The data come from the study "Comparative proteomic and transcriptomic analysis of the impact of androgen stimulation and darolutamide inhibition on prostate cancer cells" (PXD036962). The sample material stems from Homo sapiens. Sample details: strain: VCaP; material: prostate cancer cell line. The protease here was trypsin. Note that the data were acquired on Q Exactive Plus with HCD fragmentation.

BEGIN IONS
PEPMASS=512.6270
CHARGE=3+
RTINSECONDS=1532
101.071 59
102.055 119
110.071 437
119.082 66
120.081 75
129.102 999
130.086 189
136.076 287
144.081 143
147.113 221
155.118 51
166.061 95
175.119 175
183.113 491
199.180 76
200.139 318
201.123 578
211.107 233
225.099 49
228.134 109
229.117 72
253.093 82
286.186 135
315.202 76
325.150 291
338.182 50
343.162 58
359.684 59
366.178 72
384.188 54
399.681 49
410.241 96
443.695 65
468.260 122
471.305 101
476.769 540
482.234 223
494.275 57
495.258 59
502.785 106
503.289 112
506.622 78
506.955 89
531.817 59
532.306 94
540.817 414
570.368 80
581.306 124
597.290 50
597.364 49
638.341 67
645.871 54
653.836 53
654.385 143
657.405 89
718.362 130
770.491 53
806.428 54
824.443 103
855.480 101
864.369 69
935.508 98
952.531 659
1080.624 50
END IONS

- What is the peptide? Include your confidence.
  EVNIKPGNNVRPAK (near certain, 99%)

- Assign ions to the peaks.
  102.055 a1
129.102 y1-H2O
130.086 y1-NH3
147.113 y1
200.139 y2-H2O
201.123 a2
211.107 b2-H2O
228.134 internal NI
229.117 b2
315.202 y3
325.150 b3-H2O
343.162 b3
468.260 y9-NH3 2+
471.305 y4
476.769 y9 2+
482.234 internal PGNNV
506.622 parent-H2O 3+
506.955 parent-NH3 3+
532.306 y10-NH3 2+
540.817 y10 2+
570.368 y5
597.364 y11 2+
645.871 y12-NH3 2+
654.385 y12 2+
855.480 y8
935.508 y9-NH3
952.531 y9
1080.624 y10

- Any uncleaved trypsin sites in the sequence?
  Zero missed sites.

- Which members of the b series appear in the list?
  b2 and b3.

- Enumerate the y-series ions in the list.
  y1, y3, y4, y5, y8, y9, y10, y11 and y12.